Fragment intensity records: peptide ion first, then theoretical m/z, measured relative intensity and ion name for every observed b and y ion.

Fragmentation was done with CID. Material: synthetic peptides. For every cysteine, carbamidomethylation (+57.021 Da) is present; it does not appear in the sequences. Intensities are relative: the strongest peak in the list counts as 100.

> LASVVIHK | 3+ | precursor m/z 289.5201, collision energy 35
> 147.113 3.00 = y_1
> 185.128 18.01 = b_2
> 199.132 3.00 = y_3^2+
> 248.666 2.00 = y_4^2+
> 272.160 4.00 = b_3
> 284.172 30.00 = y_2
> 298.200 3.00 = y_5^2+
> 341.716 100.00 = y_6^2+
> 360.724 3.00 = b_7^2+
> 371.229 5.00 = b_4
> 377.235 91.02 = y_7^2+
> 397.256 12.00 = y_3
> 470.297 2.00 = b_5
> 496.324 8.00 = y_4

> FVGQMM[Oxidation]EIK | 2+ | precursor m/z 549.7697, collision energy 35
> 247.144 21.00 = b_2
> 260.197 3.00 = y_2
> 304.166 2.00 = b_3
> 389.239 1.00 = y_3
> 426.701 4.00 = y_7^2+
> 432.224 3.00 = b_4
> 476.236 5.00 = y_8^2+
> 536.275 5.00 = y_4
> 563.265 1.00 = b_5
> 667.315 11.00 = y_5
> 710.300 2.00 = b_6
> 795.374 3.00 = y_6
> 839.343 5.00 = b_7
> 852.395 100.00 = y_7
> 951.464 2.00 = y_8
> 952.427 9.00 = b_8

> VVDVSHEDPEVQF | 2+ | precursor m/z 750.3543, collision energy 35
> 294.145 27.00 = y_2
> 314.171 1.00 = b_3
> 393.213 4.00 = y_3
> 500.271 1.00 = b_5
> 554.251 16.00 = b_10^2+
> 593.772 5.00 = y_10^2+
> 603.786 66.02 = b_11^2+
> 619.309 39.99 = y_5
> 637.330 3.00 = b_6
> 651.286 4.00 = y_11^2+
> 667.815 100.00 = b_12^2+
> 700.820 2.00 = y_12^2+
> 734.336 5.00 = y_6
> 766.373 2.00 = b_7
> 863.378 1.00 = y_7
> 881.400 41.99 = b_8
> 978.453 2.00 = b_9
> 1087.469 2.00 = y_9
> 1107.495 25.00 = b_10
> 1186.537 2.00 = y_10
> 1206.564 96.00 = b_11
> 1301.564 3.00 = y_11
> 1334.622 1.00 = b_12

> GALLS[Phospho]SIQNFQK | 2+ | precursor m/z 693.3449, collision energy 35
> 242.150 18.01 = b_3
> 275.171 9.00 = y_2
> 355.234 17.00 = b_4
> 389.216 1.00 = y_6^2+
> 422.240 29.00 = y_3
> 432.732 3.00 = y_7^2+
> 516.232 3.00 = y_8^2+
> 522.232 4.00 = b_5
> 536.283 66.99 = y_4
> 572.774 31.01 = y_9^2+
> 609.264 3.00 = b_6
> 629.316 42.99 = y_10^2+
> 664.341 100.00 = y_5
> 722.348 4.00 = b_7
> 777.425 32.01 = y_6
> 850.407 15.00 = b_8
> 864.457 24.00 = y_7
> 964.450 9.00 = b_9
> 1031.456 60.99 = y_8
> 1111.518 9.00 = b_10
> 1144.540 30.00 = y_9
> 1239.577 13.00 = b_11

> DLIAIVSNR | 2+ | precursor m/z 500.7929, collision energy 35
> 175.119 5.00 = y_1
> 229.118 37.01 = b_2
> 289.162 27.00 = y_2
> 330.195 1.00 = y_6^2+
> 342.202 52.98 = b_3
> 376.194 62.99 = y_3
> 386.737 28.00 = y_7^2+
> 413.239 56.01 = b_4
> 443.279 2.00 = y_8^2+
> 475.262 98.00 = y_4
> 526.324 60.01 = b_5
> 588.346 52.00 = y_5
> 625.392 66.02 = b_6
> 659.383 100.00 = y_6
> 712.424 25.00 = b_7
> 772.468 25.00 = y_7
> 826.467 2.00 = b_8

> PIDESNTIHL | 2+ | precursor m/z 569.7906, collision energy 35
> 211.144 14.00 = b_2
> 269.161 21.00 = y_2
> 326.171 13.00 = b_3
> 382.245 6.00 = y_3
> 407.209 1.00 = y_7^2+
> 455.214 26.00 = b_4
> 464.722 4.00 = y_8^2+
> 483.293 11.00 = y_4
> 504.243 100.00 = b_9^2+
> 521.264 10.00 = y_9^2+
> 542.246 23.00 = b_5
> 597.336 5.00 = y_5
> 656.289 4.00 = b_6
> 684.367 13.00 = y_6
> 757.336 7.00 = b_7
> 813.410 11.00 = y_7
> 870.420 10.00 = b_8
> 928.437 83.01 = y_8
> 1007.479 7.00 = b_9
> 1041.521 9.00 = y_9

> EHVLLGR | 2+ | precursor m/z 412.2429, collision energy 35
> 175.119 4.00 = y_1
> 232.140 66.02 = y_2
> 240.134 1.00 = b_4^2+
> 267.109 37.01 = b_2
> 296.676 2.00 = b_5^2+
> 325.187 3.00 = b_6^2+
> 345.224 46.00 = y_3
> 347.722 68.02 = y_6^2+
> 366.177 31.01 = b_3
> 458.309 83.98 = y_4
> 479.261 5.00 = b_4
> 557.377 100.00 = y_5
> 592.345 5.00 = b_5

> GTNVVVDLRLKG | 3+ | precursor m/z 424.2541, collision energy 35
> 159.076 6.00 = b_2
> 273.119 3.00 = b_3
> 293.705 70.02 = y_5^2+
> 351.219 4.00 = y_6^2+
> 372.188 22.00 = b_4
> 400.753 13.00 = y_7^2+
> 450.287 100.00 = y_8^2+
> 471.256 4.00 = b_5
> 499.821 21.00 = y_9^2+
> 556.843 79.98 = y_10^2+
> 570.325 2.00 = b_6
> 586.404 4.00 = y_5
> 685.352 3.00 = b_7

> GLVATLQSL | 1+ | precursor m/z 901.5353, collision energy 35
> 270.181 1.04 = b_3
> 341.218 3.12 = b_4
> 347.193 4.17 = y_3
> 442.266 16.66 = b_5
> 460.277 6.25 = y_4
> 555.350 73.97 = b_6
> 561.324 15.62 = y_5
> 632.361 17.71 = y_6
> 683.409 67.72 = b_7
> 731.430 11.46 = y_7
> 770.441 100.00 = b_8